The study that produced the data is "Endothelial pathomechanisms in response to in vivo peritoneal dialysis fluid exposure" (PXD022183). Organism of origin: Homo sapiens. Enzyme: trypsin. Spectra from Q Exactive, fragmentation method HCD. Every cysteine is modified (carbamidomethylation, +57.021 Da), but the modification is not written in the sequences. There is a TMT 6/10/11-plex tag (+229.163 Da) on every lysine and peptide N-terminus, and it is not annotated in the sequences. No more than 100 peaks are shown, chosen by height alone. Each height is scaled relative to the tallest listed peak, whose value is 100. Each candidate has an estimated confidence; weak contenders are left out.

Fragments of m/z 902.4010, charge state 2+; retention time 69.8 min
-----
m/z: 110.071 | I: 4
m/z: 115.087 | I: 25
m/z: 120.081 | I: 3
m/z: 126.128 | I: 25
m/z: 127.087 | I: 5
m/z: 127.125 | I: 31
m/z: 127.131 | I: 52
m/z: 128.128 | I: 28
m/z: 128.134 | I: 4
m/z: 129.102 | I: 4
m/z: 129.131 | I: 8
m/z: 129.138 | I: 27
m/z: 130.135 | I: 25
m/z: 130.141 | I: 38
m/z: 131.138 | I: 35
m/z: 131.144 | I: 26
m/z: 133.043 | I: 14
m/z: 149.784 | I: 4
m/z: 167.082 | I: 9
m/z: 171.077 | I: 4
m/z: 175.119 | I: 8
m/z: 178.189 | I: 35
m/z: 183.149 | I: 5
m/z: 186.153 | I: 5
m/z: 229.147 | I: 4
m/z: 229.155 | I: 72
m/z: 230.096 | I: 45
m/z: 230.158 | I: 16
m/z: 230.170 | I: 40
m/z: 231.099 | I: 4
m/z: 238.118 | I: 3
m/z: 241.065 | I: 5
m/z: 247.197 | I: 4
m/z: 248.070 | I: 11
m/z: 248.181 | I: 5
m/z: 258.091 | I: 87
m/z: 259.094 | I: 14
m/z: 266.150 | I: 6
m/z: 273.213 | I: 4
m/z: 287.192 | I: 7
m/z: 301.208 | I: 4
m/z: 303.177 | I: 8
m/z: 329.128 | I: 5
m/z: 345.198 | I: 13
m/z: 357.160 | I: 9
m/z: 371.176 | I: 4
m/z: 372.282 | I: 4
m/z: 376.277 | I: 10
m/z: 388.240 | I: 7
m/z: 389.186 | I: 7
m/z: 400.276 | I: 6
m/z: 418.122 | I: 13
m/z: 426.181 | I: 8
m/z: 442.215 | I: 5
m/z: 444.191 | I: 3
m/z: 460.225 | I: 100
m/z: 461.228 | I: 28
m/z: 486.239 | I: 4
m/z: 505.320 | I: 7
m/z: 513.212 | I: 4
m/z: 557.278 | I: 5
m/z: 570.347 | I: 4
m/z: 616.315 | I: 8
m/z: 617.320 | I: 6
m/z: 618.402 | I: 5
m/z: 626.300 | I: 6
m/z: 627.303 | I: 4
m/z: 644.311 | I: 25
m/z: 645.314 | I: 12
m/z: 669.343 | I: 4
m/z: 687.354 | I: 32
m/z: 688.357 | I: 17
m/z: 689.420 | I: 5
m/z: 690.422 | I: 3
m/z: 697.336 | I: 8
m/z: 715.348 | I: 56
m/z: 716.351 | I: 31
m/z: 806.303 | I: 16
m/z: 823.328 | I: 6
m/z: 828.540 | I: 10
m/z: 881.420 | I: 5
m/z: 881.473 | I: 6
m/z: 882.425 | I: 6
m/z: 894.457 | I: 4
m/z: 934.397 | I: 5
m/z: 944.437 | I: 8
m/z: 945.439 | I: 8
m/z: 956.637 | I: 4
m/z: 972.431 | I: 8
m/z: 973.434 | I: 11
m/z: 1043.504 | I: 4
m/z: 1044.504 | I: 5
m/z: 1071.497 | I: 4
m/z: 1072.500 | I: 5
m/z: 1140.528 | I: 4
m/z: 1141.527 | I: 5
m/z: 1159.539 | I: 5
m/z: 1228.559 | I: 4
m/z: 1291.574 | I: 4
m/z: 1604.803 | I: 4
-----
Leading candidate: DDPSAPCVSCPCPL
Reliability: very strong, 99%
PTMs: only the fixed ones
Elemental formula: C71[13C]4H119N18[15N]O26S3
Calculated monoisotopic mass: 1802.7840 Da
Mass error: +1.9 ppm
Explained intensity: 66%
Backbone bonds with an ion: 10 of 13
Observed mass: 1802.787 Da
Order not fixed by the main ion series: P6-C7, S9-C10, P13-L14
Explained peaks:
- 126.128: reporter
- 127.125: reporter
- 127.131: reporter
- 128.128: reporter
- 128.134: reporter
- 129.131: reporter
- 129.138: reporter
- 130.135: reporter
- 130.141: reporter
- 131.138: reporter
- 131.144: reporter
- 133.043: immonium C(cam)
- 229.155: y2
- 230.158: y2 iso1
- 230.170: intact tag
- 329.128: int(APC)
- 345.198: b1
- 357.160: int(PCV)
- 371.176: y3-18
- 389.186: y3
- 418.122: int(CPC)
- 442.215: b2-18
- 444.191: int(PCVS)
- 460.225: b2
- 461.228: b2 iso1
- 486.239: y4
- 513.212: int(PSAPC)
- 557.278: b3
- 616.315: a4
- 617.320: a4 iso1
- 626.300: b4-18
- 627.303: b4-18 iso1
- 644.311: b4
- 645.314: b4 iso1
- 687.354: a5
- 688.357: a5 iso1
- 697.336: b5-18
- 715.348: b5
- 716.351: b5 iso1
- 944.437: a7
- 945.439: a7 iso1
- 972.431: b7
- 1043.504: a8
- 1044.504: a8 iso1
- 1071.497: b8
- 1072.500: b8 iso1
- 1140.528: b9-18
- 1141.527: b9-18 iso1